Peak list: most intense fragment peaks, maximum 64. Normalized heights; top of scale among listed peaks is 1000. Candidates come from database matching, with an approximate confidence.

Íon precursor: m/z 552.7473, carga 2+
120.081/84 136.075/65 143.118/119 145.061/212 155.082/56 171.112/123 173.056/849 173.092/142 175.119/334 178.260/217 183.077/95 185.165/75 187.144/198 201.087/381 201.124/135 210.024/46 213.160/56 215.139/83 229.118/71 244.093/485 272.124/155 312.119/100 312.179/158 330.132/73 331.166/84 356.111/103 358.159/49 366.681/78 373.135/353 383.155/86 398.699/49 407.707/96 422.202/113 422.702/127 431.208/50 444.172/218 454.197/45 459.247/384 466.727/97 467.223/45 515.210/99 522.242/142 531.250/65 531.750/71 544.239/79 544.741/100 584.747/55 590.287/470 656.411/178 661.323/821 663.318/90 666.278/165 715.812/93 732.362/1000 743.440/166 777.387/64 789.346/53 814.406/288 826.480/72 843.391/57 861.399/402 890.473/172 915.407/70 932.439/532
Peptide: [+43.0058]-EAEAAMFHR (good)
Elemental formula: C46H69N15O15S
Monoisotopic mass: 1103.4818 Da
Mass error: -1.6 ppm
Explained intensity: 68%
Taxon: Mus musculus
Neutral mass: 1103.480 Da
Identified fragments: 120.081 = immonium F; 145.061 = a1; 173.056 = b1; 173.092 = internal AE-CO; 175.119 = y1; 183.077 = internal AE-H2O; 201.087 = internal AE; 244.093 = b2; 272.124 = internal AEA; 312.179 = y2; 331.166 = y5(2+); 366.681 = y6(2+); 373.135 = b3; 422.202 = y7-H2O(2+); 431.208 = y7(2+); 444.172 = b4; 459.247 = y3; 466.727 = y8(2+); 515.210 = b5; 544.239 = prec-NH3(2+); 544.741 = prec-NH3(2+) M+1; 590.287 = y4; 661.323 = y5; 732.362 = y6; 843.391 = y7-H2O; 861.399 = y7; 915.407 = y8-NH3; 932.439 = y8

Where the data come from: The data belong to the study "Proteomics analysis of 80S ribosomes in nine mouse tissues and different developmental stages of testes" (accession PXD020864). The sample under study is from Mus musculus. Protein digestion was performed with trypsin. The spectra come from Orbitrap Fusion Lumos, and fragmentation was by HCD.